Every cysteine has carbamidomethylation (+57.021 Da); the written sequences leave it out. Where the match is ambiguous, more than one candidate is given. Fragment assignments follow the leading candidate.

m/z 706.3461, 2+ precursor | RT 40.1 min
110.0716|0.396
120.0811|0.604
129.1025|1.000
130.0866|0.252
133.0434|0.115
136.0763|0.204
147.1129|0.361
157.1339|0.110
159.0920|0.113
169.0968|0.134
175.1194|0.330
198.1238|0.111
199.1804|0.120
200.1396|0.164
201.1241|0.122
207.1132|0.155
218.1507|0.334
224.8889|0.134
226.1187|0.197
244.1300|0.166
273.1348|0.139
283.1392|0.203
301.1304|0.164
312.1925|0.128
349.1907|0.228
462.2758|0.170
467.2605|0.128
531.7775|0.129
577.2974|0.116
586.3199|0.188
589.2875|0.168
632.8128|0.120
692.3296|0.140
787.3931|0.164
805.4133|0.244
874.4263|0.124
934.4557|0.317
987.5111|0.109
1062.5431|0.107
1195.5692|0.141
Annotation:
- y1-H2O, 129.1025
- imm(F), 120.0811
- y1, 147.1129
- y2, 218.1507
- y8, 934.4557
- y1-NH3, 130.0866
- y7, 805.4133
- y3, 349.1907
- y4, 462.2758
- y10++, 589.2875
- int N[+0.9840]K, 244.1300
- y7-H2O, 787.3931
- y2-H2O, 200.1396
- a2, 207.1132
- y6, 692.3296
- y9++, 531.7775
- y2-NH3, 201.1241
- y11++, 632.8128
- y5, 577.2974
- y9, 1062.5431
Putative IDs:
* FSN[+0.9840]KEIDDLMAK [99%]
Modifications: deamidation on N3
Backbone bonds with an ion: 11 of 11
Observed mass: 1410.678 Da
Stretches of unproven order: none

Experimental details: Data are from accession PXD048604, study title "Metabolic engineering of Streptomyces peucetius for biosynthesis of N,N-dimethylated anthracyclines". organism=Streptomyces peucetius subsp. caesius. For digestion, trypsin was used. The instrument was Q Exactive HF, and the fragmentation method was HCD.